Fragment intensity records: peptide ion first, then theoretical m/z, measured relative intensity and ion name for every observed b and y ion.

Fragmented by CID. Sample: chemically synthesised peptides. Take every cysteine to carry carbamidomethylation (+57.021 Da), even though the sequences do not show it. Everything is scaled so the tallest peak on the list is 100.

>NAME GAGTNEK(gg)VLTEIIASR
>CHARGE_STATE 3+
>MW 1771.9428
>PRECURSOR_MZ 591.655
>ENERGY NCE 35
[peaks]
(175.1190 3) <y1>;
(262.1510 31) <y2>;
(280.1818 3) <y5 2+>;
(287.1350 3) <b4>;
(333.1881 58) <y3>;
(344.7030 6) <y6 2+>;
(386.6828 1) <b7 2+>;
(395.2269 16) <y7 2+>;
(401.1779 3) <b5>;
(436.2170 3) <b8 2+>;
(446.2722 100) <y4>;
(451.7689 11) <y8 2+>;
(492.7591 22) <b9 2+>;
(501.3031 3) <y9 2+>;
(530.2205 14) <b6>;
(543.2829 32) <b10 2+>;
(559.3562 61) <y5>;
(607.8042 39) <b11 2+>;
(622.3721 4) <y10 2+>;
(664.3463 88) <b12 2+>;
(686.8934 5) <y11 2+>;
(688.3988 30) <y6>;
(720.8883 32) <b13 2+>;
(743.9149 12) <y12 2+>;
(756.4069 27) <b14 2+>;
(772.3584 9) <b7>;
(789.4465 33) <y7>;
(794.4387 5) <y13 2+>;
(799.9229 10) <b15 2+>;
(822.9494 10) <y14 2+>;
(858.4680 2) <y15 2+>;
(871.4268 17) <b8>;
(902.5306 6) <y8>;
(984.5109 12) <b9>;
(1085.5586 3) <b10>;
(1214.6012 2) <b11>

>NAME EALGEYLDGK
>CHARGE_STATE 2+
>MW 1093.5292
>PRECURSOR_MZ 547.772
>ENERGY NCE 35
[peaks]
(201.0870 5) <b2>;
(204.1343 11) <y2>;
(314.1711 4) <b3>;
(319.1612 28) <y3>;
(391.1900 1) <y7 2+>;
(432.2453 25) <y4>;
(447.7320 56) <y8 2+>;
(483.2505 10) <y9 2+>;
(500.2351 3) <b5>;
(595.3086 100) <y5>;
(663.2985 2) <b6>;
(724.3512 19) <y6>;
(776.3825 2) <b7>;
(781.3727 59) <y7>;
(891.4094 4) <b8>;
(894.4567 15) <y8>;
(948.4309 3) <b9>;
(965.4938 2) <y9>

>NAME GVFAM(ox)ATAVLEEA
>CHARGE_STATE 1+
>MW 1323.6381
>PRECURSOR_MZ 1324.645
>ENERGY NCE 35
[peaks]
(593.2752 3) <b6>;
(694.3229 5) <b7>;
(732.3774 2) <y7>;
(765.3600 11) <b8>;
(803.4146 4) <y8>;
(864.4284 41) <b9>;
(950.4500 5) <y9>;
(977.5125 37) <b10>;
(1021.4871 2) <y10>;
(1106.5551 50) <b11>;
(1168.5554 2) <y11>;
(1235.5977 100) <b12>;
(1267.6239 1) <y12>

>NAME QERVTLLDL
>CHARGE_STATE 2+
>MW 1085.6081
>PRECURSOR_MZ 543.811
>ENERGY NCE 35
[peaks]
(247.1288 34) <y2>;
(360.2129 12) <y3>;
(364.2085 4) <b6 2+>;
(414.2096 6) <b3>;
(415.2607 3) <y7 2+>;
(420.7505 13) <b7 2+>;
(473.2970 5) <y4>;
(478.2640 100) <b8 2+>;
(479.7820 2) <y8 2+>;
(513.2780 10) <b4>;
(574.3447 3) <y5>;
(614.3256 7) <b5>;
(727.4097 20) <b6>;
(829.5142 2) <y7>;
(840.4938 48) <b7>;
(955.5208 9) <b8>

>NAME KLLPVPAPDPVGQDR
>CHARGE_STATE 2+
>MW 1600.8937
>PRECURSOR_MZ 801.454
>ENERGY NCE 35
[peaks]
(355.2704 11) <b3>;
(393.6907 1) <y7 2+>;
(442.2170 6) <y8 2+>;
(475.2259 2) <y4>;
(526.2620 16) <y10 2+>;
(551.3915 23) <b5>;
(624.3226 4) <y12 2+>;
(671.3471 100) <y6>;
(680.8646 16) <y13 2+>;
(719.4814 7) <b7>;
(737.4066 14) <y14 2+>;
(786.3741 2) <y7>;
(883.4268 15) <y8>;
(931.5612 68) <b9>;
(954.4639 2) <y9>;
(1051.5167 74) <y10>;
(1127.6823 2) <b11>;
(1150.5851 3) <y11>;
(1247.6378 64) <y12>;
(1360.7219 3) <y13>;
(1427.7893 3) <b14>;
(1473.8060 1) <y14>

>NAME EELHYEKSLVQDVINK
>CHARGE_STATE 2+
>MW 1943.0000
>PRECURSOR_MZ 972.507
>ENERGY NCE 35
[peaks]
(372.1765 1) <b3>;
(374.2398 18) <y3>;
(473.3082 27) <y4>;
(508.7378 1) <b8 2+>;
(509.2354 18) <b4>;
(565.2798 3) <b9 2+>;
(572.3402 3) <y10 2+>;
(588.3351 17) <y5>;
(614.8140 1) <b10 2+>;
(636.8615 1) <y11 2+>;
(672.2988 30) <b5>;
(678.8433 6) <b11 2+>;
(716.3937 30) <y6>;
(718.3932 8) <y12 2+>;
(736.3568 15) <b12 2+>;
(785.8910 21) <b13 2+>;
(786.9227 61) <y13 2+>;
(801.3414 35) <b6>;
(815.4622 34) <y7>;
(842.4330 27) <b14 2+>;
(843.4647 100) <y14 2+>;
(899.4545 44) <b15 2+>;
(928.5462 38) <y8>;
(929.4363 38) <b7>;
(1015.5782 54) <y9>;
(1016.4683 30) <b8>;
(1129.5524 15) <b9>;
(1143.6732 45) <y10>;
(1228.6208 34) <b10>;
(1272.7158 39) <y11>;
(1356.6794 18) <b11>;
(1435.7792 51) <y12>;
(1471.7063 32) <b12>;
(1570.7748 21) <b13>;
(1572.8380 7) <y13>;
(1683.8589 23) <b14>;
(1685.9221 3) <y14>;
(1797.9017 1) <b15>

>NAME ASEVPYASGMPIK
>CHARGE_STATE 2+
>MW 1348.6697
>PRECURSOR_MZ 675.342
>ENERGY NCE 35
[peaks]
(288.1190 7) <b3>;
(357.2496 8) <y3>;
(387.1874 21) <b4>;
(482.2520 6) <y9 2+>;
(488.2901 1) <y4>;
(531.7863 2) <y10 2+>;
(545.3116 3) <y5>;
(596.3076 2) <y11 2+>;
(632.3436 5) <y6>;
(639.8235 1) <y12 2+>;
(647.3035 11) <b6>;
(703.3807 2) <y7>;
(718.3406 3) <b7>;
(805.3727 2) <b8>;
(862.3941 1) <b9>;
(866.4440 2) <y8>;
(963.4968 100) <y9>;
(993.4346 12) <b10>;
(1062.5652 5) <y10>;
(1203.5714 3) <b12>

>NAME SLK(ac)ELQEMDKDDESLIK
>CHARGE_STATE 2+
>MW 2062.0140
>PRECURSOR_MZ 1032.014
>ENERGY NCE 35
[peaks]
(371.2289 20) <b3>;
(373.2809 4) <y3>;
(460.3130 22) <y4>;
(474.2558 6) <y8 2+>;
(500.2715 16) <b4>;
(501.2522 4) <b8 2+>;
(531.7693 4) <y9 2+>;
(589.3555 38) <y5>;
(597.2896 2) <y10 2+>;
(613.3555 18) <b5>;
(622.8132 3) <b10 2+>;
(661.8109 6) <y11 2+>;
(680.3267 2) <b11 2+>;
(704.3825 27) <y6>;
(725.8401 7) <y12 2+>;
(737.8401 21) <b12 2+>;
(741.4141 12) <b6>;
(782.3821 20) <y13 2+>;
(802.3615 12) <b13 2+>;
(819.4094 32) <y7>;
(845.8774 20) <b14 2+>;
(846.9034 24) <y14 2+>;
(870.4567 37) <b7>;
(902.4195 11) <b15 2+>;
(931.9562 52) <y15 2+>;
(947.5044 100) <y8>;
(958.9615 12) <b16 2+>;
(988.4983 38) <y16 2+>;
(1001.4972 22) <b8>;
(1062.5314 37) <y9>;
(1116.5242 34) <b9>;
(1193.5718 58) <y10>;
(1244.6191 7) <b10>;
(1322.6144 56) <y11>;
(1359.6461 27) <b11>;
(1450.6730 25) <y12>;
(1474.6730 57) <b12>;
(1563.7571 24) <y13>;
(1603.7156 22) <b13>;
(1690.7477 12) <b14>;
(1692.7997 19) <y14>;
(1803.8317 22) <b15>;
(1862.9052 4) <y15>;
(1916.9158 12) <b16>

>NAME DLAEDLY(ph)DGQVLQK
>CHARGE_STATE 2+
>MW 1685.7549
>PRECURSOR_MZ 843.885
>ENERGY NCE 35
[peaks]
(275.1714 7) <y2>;
(300.1554 9) <b3>;
(388.2554 36) <y3>;
(429.1980 12) <b4>;
(487.3239 29) <y4>;
(515.7339 1) <y8 2+>;
(544.2249 11) <b5>;
(572.2759 3) <y9 2+>;
(615.3824 10) <y5>;
(629.7894 8) <y10 2+>;
(657.3090 37) <b6>;
(672.4039 30) <y6>;
(694.3107 21) <y11 2+>;
(729.8292 55) <y12 2+>;
(786.3713 10) <y13 2+>;
(787.4308 62) <y7>;
(900.3387 25) <b7>;
(1015.3656 17) <b8>;
(1030.4604 100) <y8>;
(1072.3871 6) <b9>;
(1143.5446 30) <y9>;
(1200.4457 24) <b10>;
(1258.5715 57) <y10>;
(1299.5140 46) <b11>;
(1387.6141 13) <y11>;
(1412.5981 24) <b12>;
(1458.6512 3) <y12>;
(1540.6567 19) <b13>

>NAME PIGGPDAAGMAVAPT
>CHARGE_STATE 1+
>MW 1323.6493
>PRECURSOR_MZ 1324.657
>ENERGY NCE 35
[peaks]
(537.2667 4) <b6>;
(608.3038 3) <b7>;
(679.3409 6) <b8>;
(736.3624 2) <b9>;
(788.3971 1) <y9>;
(867.4029 8) <b10>;
(938.4400 16) <b11>;
(1000.4768 1) <y11>;
(1037.5084 48) <b12>;
(1057.4983 1) <y12>;
(1108.5455 100) <b13>;
(1114.5198 3) <y13>;
(1205.5983 4) <b14>

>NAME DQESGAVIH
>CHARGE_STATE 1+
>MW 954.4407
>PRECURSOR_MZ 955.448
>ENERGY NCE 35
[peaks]
(269.1608 3) <y2>;
(368.2292 13) <y3>;
(373.1354 4) <b3>;
(439.2664 4) <y4>;
(460.1674 2) <b4>;
(496.2878 13) <y5>;
(517.1889 2) <b5>;
(583.3198 35) <y6>;
(588.2260 24) <b6>;
(687.2944 100) <b7>;
(712.3624 13) <y7>;
(800.3785 96) <b8>;
(840.4210 41) <y8>

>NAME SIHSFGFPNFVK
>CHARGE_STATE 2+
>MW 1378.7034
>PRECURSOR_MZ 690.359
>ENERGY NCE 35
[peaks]
(246.1812 2) <y2>;
(338.1823 12) <b3>;
(393.2496 2) <y3>;
(425.2143 8) <b4>;
(494.2378 1) <b9 2+>;
(507.2926 4) <y4>;
(567.7720 5) <b10 2+>;
(572.2827 8) <b5>;
(590.3009 100) <y10 2+>;
(604.3453 23) <y5>;
(617.3062 4) <b11 2+>;
(629.3042 8) <b6>;
(646.8430 42) <y11 2+>;
(751.4138 8) <y6>;
(776.3726 15) <b7>;
(808.4352 29) <y7>;
(873.4254 2) <b8>;
(955.5036 22) <y8>;
(987.4683 4) <b9>;
(1042.5356 33) <y9>;
(1134.5367 4) <b10>;
(1179.5946 3) <y10>;
(1233.6051 6) <b11>